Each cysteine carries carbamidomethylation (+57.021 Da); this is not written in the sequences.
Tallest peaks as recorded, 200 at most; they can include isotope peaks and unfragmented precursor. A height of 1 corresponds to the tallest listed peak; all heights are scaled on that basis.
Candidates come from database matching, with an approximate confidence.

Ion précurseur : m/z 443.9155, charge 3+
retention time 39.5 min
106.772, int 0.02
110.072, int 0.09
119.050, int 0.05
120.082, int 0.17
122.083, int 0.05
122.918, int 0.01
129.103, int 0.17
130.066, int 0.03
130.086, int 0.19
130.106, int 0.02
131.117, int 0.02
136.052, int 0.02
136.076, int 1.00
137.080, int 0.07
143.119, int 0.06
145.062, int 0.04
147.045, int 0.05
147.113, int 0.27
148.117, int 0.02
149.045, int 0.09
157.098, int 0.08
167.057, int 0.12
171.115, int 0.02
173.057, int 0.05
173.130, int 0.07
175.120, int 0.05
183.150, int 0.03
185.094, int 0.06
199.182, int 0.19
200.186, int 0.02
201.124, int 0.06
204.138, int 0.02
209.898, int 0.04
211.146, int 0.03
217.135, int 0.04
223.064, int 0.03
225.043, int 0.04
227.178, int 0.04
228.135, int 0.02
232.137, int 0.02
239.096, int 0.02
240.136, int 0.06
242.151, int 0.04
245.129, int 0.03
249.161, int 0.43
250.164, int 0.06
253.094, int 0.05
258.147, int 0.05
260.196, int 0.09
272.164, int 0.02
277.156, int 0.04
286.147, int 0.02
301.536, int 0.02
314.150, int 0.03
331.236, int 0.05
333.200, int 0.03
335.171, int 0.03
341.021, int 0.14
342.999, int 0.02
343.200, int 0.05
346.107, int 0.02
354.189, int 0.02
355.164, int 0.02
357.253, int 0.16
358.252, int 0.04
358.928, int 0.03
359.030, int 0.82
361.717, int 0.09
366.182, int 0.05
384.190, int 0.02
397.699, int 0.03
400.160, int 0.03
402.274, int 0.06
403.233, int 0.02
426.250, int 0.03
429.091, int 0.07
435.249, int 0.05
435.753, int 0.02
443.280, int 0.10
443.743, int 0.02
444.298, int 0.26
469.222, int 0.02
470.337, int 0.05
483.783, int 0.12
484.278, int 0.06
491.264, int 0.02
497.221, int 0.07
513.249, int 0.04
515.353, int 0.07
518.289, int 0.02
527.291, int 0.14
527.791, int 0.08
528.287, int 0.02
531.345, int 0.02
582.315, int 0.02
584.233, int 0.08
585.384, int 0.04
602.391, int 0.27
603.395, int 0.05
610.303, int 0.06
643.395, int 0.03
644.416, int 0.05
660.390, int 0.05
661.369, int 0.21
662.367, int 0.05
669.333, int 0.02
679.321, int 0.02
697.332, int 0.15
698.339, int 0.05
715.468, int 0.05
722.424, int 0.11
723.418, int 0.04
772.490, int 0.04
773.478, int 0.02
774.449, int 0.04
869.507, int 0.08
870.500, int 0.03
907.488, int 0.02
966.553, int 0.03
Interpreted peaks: imm. H = 110.072 | imm. F = 120.082 | y(1)-H2O = 129.103 | y(1)-NH3 = 130.086 | y(1)-H2O iso1 = 130.106 | imm. Y = 136.076 | imm. Y iso1 = 137.080 | y(1) = 147.113 | y(1) iso1 = 148.117 | a(2) = 249.161 | a(2) iso1 = 250.164 | y(2) = 260.196 | b(2) = 277.156 | y(3) = 357.253 | y(6)^2+ = 361.717 | internal HDI = 366.182 | y(7)-H2O^2+ = 426.250 | y(7)^2+ = 435.249 | y(7)^2+ iso1 = 435.753 | internal SPFH = 469.222 | y(4) = 470.337 | y(8)^2+ = 483.783 | internal PFHD = 497.221 | internal FHDI = 513.249 | y(9)-H2O^2+ = 518.289 | y(9)^2+ = 527.291 | y(9)^2+ iso1 = 527.791 | y(9)^2+ iso2 = 528.287 | internal PFHDI = 610.303 | y(6) = 722.424 | y(7) = 869.507 | y(8) = 966.553
Match: YISPFHDIPLK
Est. probability: 0.99
Calculated monoisotopic mass: 1328.7129 Da
Error: +8.9 ppm
Intensity explained: 43%
Bonds covered: 8 of 10
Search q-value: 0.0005
From protein: Inorganic pyrophosphatase 2, mitochondrial (PPA2, Q9H2U2)
Organism: Homo sapiens
Neutral mass: 1328.725 Da
Order not shown by the fragments: Y1-I2, H6-D7

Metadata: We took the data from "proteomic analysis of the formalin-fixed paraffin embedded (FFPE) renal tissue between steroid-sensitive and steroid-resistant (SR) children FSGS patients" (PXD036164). This one is from Homo sapiens. Cleaved with trypsin. The measurements used Q Exactive HF as the mass spectrometer and HCD for fragmentation.